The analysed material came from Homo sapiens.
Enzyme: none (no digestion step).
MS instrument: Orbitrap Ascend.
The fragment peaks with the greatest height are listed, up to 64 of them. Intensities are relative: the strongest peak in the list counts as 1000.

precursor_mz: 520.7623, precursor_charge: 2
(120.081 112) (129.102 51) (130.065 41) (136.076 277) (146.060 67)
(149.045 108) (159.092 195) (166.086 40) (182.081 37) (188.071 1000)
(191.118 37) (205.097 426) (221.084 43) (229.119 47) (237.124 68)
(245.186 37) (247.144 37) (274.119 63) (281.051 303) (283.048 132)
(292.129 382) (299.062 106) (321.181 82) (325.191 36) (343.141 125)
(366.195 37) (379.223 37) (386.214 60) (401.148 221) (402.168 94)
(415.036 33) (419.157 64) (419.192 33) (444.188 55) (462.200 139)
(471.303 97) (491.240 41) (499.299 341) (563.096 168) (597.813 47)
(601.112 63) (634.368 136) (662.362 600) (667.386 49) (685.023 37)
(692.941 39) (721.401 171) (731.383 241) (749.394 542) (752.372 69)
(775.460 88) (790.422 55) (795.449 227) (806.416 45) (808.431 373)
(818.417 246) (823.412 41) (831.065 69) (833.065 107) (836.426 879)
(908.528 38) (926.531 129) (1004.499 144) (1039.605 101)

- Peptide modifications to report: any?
  No modification to report.

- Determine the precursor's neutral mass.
  By the relation M = (m/z − 1.00728) × 2, M is 1039.510 Da.

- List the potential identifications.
  RAASIYSSW, probability 99%

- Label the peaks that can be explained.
  b8+	836.426
b6+	662.362
b7+	749.394
y1+	205.097
y2+	292.129
a8+	808.431
b5+	499.299
Y immonium	136.076
b8-H2O+	818.417
b7-H2O+	731.383
W immonium	159.092
a7+	721.401
a6+	634.368
a5+	471.303
y2-H2O+	274.119
b4+	386.214
b7-H2O++	366.195

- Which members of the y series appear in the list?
  y1 and y2.

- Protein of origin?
  Golgi-specific brefeldin A-resistance guanine nucleotide exchange factor 1 (GBF1, Q92538), residues 1509 to 1517.